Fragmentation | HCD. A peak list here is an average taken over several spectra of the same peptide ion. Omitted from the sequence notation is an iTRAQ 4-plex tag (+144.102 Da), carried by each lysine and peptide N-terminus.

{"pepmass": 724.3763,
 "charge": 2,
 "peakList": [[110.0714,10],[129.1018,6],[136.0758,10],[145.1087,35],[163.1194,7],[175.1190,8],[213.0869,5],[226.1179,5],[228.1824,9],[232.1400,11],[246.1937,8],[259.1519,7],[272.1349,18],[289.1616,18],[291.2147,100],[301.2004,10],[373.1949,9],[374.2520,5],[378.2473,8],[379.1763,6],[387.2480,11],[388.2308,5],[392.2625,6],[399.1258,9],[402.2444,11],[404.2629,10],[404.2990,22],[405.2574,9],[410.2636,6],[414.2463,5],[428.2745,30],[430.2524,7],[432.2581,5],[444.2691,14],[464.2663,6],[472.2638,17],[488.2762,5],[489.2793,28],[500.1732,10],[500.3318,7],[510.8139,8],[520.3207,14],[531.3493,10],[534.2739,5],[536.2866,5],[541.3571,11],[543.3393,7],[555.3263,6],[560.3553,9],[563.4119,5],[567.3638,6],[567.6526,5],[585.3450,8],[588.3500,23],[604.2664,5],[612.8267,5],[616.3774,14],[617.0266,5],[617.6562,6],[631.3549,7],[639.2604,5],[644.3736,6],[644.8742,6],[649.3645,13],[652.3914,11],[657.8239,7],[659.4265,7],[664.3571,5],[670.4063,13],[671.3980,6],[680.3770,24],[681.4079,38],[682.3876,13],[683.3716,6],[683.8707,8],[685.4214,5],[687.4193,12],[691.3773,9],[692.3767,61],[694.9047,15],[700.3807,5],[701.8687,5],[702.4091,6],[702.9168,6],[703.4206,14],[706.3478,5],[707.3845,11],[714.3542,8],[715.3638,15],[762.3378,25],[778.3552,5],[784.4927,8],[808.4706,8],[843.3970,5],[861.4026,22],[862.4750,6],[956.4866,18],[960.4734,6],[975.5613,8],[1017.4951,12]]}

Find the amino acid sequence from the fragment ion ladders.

The neutral mass calculated from the precursor m/z 724.3763 and charge 2+ is 1446.738 Da.

y-ion ladder, read starting at the C-terminus, from H2O plus a proton (19.018):
y1 291.2147: +272.1969 = K(+144.10)
y2 428.2745: +137.0598 = H
y3 541.3571: +113.0826 = L/I
y4 670.4063: +129.0492 = E
y? 956.4866: +286.0803 = an unassigned stretch
Delta mass, final y ion to intact peptide (MH+): 491.26 = an unassigned stretch

b ions in order from the N-terminus, measured from a proton (1.007):
b1 232.1400: +231.1327 = S with the terminal +144.10
b2 379.1763: +147.0363 = M(+15.99)
b? 778.3552: +399.1789 = an unassigned stretch

b 379.1763 plus y 956.4866 differs from the neutral mass plus two protons by 113.09 = L/I

Reading, N- to C-terminus: SM[+15.9949]L<gap 286.0803>ELHK (unresolved stretches are given as masses). Read L as L or I.

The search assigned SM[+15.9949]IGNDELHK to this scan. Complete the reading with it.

Gap 286.0803 -> GND (286.091)
Its calculated mass is 1446.738 Da, and the precursor gives 1446.738.

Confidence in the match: very high, 99%
Peak identities: 291.2147: y(1), 692.3767: prec-CH4SO++, 145.1087: tag ion, 428.2745: y(2), 956.4866: y(7), 715.3638: prec-H2O++, 670.4063: y(4), 541.3571: y(3), 232.1400: b(1), 652.3914: y(4)-H2O, 110.0714: immonium H, 714.3542: b(6)-CH4SO, 410.2636: y(2)-H2O, 464.2663: a(3), 379.1763: b(2), 671.3980: y(4) iso1, 843.3970: b(7)-CH4SO, 778.3552: b(6)